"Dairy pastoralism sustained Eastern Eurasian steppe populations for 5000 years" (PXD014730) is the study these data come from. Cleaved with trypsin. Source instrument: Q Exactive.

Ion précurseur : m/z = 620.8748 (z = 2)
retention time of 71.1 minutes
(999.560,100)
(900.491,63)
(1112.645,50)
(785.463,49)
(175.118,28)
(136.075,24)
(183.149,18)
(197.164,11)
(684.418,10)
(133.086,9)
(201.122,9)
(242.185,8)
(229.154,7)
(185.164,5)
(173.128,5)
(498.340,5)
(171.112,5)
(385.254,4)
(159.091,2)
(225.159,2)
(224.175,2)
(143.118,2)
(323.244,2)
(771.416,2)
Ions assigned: 229.154 = y2 +PL | 385.254 = y3 +R | 498.340 = y4 +L | 684.418 = y5 +W | 785.463 = y6 +T | 900.491 = y7 +D | 999.560 = y8 +V | 1112.645 = y9 +L | 242.185 = b2 +KL | 224.175 = b2-18 | 225.159 = b2-17 | 323.244 = b3-18 | 159.091 = Imm-W
Ranking:
* KLVDTWLRPL | secure
Modified residues: none
Intensity explained: 72%
Bonds covered: 8 of 9
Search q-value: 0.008
Precursor neutral mass: 1239.735 Da
Specificity: one end was not made by the enzyme